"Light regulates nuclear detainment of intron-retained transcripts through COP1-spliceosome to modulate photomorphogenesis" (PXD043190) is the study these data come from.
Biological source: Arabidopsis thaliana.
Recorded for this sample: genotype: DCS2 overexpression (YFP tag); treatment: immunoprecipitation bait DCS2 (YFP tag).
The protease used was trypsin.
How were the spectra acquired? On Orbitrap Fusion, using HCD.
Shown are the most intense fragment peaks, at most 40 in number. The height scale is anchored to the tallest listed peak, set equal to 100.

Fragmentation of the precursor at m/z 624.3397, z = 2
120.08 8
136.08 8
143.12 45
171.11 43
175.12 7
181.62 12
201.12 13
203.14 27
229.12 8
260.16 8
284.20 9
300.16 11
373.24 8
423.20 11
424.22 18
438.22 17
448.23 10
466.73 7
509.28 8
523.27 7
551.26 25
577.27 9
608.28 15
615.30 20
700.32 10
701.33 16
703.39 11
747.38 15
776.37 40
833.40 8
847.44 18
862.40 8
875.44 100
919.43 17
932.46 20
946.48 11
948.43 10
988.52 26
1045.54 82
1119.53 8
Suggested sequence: GDIHQGPAVLGLA
Reliability: 50%
Other contenders: GDIHQGPAVIGLA (50%)
Marked peaks under the best match: b9 at 875.44, b11 at 1045.54, internal AV-CO at 143.12, internal AV at 171.11, b8 at 776.37, y2 at 203.14, b10 at 988.52, b5 at 551.26, a9 at 847.44, b9 2+ at 438.22, b6 at 608.28, internal DI-CO at 201.12, b4 at 423.20, internal AVL at 284.20, internal DI at 229.12, y4 at 373.24, y3 at 260.16, b11 2+ at 523.27